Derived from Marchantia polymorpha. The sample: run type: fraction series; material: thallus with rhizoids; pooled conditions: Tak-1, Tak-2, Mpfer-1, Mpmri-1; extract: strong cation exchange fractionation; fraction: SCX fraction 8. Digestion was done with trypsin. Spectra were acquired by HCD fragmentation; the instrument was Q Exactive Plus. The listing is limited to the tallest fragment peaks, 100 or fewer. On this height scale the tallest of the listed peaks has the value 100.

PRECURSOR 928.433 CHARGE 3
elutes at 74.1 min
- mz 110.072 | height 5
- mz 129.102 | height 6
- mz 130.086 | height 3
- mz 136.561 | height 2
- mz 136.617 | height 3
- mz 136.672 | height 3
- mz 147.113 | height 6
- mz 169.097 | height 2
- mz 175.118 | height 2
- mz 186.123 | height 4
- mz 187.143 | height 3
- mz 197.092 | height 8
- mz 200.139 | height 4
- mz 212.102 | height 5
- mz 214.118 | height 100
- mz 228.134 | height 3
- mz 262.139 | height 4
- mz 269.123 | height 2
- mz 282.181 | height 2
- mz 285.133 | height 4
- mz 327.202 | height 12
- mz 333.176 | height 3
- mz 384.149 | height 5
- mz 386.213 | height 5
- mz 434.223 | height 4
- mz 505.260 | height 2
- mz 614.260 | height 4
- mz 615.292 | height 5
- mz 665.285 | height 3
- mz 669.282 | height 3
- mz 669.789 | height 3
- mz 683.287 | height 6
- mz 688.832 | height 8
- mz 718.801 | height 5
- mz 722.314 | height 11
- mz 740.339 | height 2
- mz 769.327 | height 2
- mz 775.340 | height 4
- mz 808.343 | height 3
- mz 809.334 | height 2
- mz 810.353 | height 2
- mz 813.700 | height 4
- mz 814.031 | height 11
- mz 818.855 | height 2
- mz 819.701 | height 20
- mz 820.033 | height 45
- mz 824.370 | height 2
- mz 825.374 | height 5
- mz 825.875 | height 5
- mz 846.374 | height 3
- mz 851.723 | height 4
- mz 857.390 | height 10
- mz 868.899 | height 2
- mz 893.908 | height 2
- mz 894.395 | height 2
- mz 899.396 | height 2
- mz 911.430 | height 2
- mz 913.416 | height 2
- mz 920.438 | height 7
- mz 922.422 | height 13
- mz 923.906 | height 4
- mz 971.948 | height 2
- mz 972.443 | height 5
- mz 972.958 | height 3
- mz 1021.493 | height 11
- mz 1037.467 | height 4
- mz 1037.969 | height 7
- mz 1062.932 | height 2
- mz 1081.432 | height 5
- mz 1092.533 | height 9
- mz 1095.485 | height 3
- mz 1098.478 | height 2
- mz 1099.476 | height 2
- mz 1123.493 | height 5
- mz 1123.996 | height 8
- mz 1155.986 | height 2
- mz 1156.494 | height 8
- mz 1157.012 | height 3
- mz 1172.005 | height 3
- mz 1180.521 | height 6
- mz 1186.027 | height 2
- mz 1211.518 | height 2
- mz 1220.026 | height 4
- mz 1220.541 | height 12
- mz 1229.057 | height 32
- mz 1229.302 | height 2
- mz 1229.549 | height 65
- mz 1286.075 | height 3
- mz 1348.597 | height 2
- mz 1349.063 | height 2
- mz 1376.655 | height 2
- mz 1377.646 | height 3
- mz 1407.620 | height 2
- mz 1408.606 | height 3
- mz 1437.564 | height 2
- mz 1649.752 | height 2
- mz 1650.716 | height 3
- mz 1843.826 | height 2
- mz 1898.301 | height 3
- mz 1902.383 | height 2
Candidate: VNLPNGDMVGHTGDFHATVVGC[+57.0215]ATADK (0.99)
Monoisotopic mass: 2782.2803 Da
Explained intensity: 79%
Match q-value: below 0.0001
Precursor neutral mass: 2782.277 Da
Peak identities: y1 147.113 | y2 262.139 | y3 333.176 | y4 434.223 | y5 505.260 | y6 665.285 | y7 722.314 | y9 920.438 | y10 1021.493 | y11 1092.533 | y12^2 615.292 | y13 1376.655 | y13^2 688.832 | y16 1649.752 | y16^2 825.374 | y17^2 893.908 | y18 1843.826 | y18^2 922.422 | y19^2 971.948 | y20^2 1037.467 | y22^2 1123.493 | y23^2 1180.521 | y24^2 1229.057 | y24^3 819.701 | y25^3 857.390 | b2 214.118 | b3 327.202 | b14 1407.620 | b16^2 846.374 | y1-H2O 129.102 | y1-NH3 130.086 | y18-H2O^2 913.416 | y23-NH3^2 1172.005 | y24-H2O^2 1220.026 | y24-NH3^2 1220.541 | b2-NH3 197.092 | b8-NH3 824.370 | b15-NH3^2 769.327 | b18-NH3^2 923.906 | b19-H2O^2 972.958 | a2 186.123 | internal NL-CO 200.139 | internal PN 212.102 | internal NL 228.134 | internal PNG 269.123 | internal FH 285.133 | internal PNGD 384.149 | internal PNGDMV 614.260 | H immonium 110.072 | y24^3 13C 820.033 | y16^2 13C 825.875 | y19^2 13C 972.443 | y20^2 13C 1037.969 | y22^2 13C 1123.996 | y24^2 13C 1229.549